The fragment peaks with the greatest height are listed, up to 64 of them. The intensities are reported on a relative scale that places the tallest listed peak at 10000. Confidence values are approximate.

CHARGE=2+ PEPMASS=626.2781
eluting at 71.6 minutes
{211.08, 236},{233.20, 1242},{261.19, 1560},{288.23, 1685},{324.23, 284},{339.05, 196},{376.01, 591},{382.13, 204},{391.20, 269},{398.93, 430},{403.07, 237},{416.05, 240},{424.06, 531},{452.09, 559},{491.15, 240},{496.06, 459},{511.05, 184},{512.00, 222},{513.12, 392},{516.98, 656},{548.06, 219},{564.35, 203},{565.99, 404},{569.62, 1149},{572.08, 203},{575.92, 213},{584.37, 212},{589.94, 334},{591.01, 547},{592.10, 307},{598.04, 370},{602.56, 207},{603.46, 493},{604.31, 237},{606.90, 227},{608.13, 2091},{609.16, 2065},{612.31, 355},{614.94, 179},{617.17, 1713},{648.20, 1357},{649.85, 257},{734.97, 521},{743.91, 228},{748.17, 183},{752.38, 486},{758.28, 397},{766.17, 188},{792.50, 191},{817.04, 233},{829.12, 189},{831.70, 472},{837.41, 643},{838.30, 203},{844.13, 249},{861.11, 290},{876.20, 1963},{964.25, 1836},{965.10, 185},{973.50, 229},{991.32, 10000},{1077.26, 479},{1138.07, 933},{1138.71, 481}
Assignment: IFDC[Nethylmaleimide]MNDIR (0.99)
Modifications: N-ethylmaleimide on C4; Formula: C53H82N14O17S2; Theoretical neutral mass: 1250.5424 Da; Backbone bonds with an ion: 7 of 8; Stretches of unproven order: M5-N6
Annotated peaks:
{211.08, 236} n/a,{233.20, 1242} a2,{261.19, 1560} b2,{288.23, 1685} y2,{324.23, 284} n/a,{339.05, 196} n/a,{376.01, 591} b3,{382.13, 204} n/a,{391.20, 269} n/a,{398.93, 430} n/a,{403.07, 237} y3,{416.05, 240} n/a,{424.06, 531} n/a,{452.09, 559} n/a,{491.15, 240} n/a,{496.06, 459} n/a,{511.05, 184} n/a,{512.00, 222} n/a,{513.12, 392} n/a,{516.98, 656} n/a,{548.06, 219} n/a,{564.35, 203} n/a,{565.99, 404} n/a,{569.62, 1149} y8^2+,{572.08, 203} n/a,{575.92, 213} n/a,{584.37, 212} n/a,{589.94, 334} n/a,{591.01, 547} n/a,{592.10, 307} n/a,{598.04, 370} n/a,{602.56, 207} n/a,{603.46, 493} n/a,{604.31, 237} n/a,{606.90, 227} n/a,{608.13, 2091} n/a,{609.16, 2065} n/a,{612.31, 355} n/a,{614.94, 179} n/a,{617.17, 1713} precursor-H2O^2+,{648.20, 1357} y5,{649.85, 257} n/a,{734.97, 521} n/a,{743.91, 228} n/a,{748.17, 183} n/a,{752.38, 486} n/a,{758.28, 397} n/a,{766.17, 188} n/a,{792.50, 191} n/a,{817.04, 233} n/a,{829.12, 189} n/a,{831.70, 472} n/a,{837.41, 643} n/a,{838.30, 203} n/a,{844.13, 249} n/a,{861.11, 290} n/a,{876.20, 1963} y6,{964.25, 1836} b7,{965.10, 185} b7 isotope,{973.50, 229} n/a,{991.32, 10000} y7,{1077.26, 479} b8,{1138.07, 933} y8,{1138.71, 481} n/a

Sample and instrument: Digest: trypsin. Acquisition details: instrument Orbitrap Fusion Lumos, fragmentation CID. Low-resolution MS/MS; allow 0.5 m/z on fragment masses.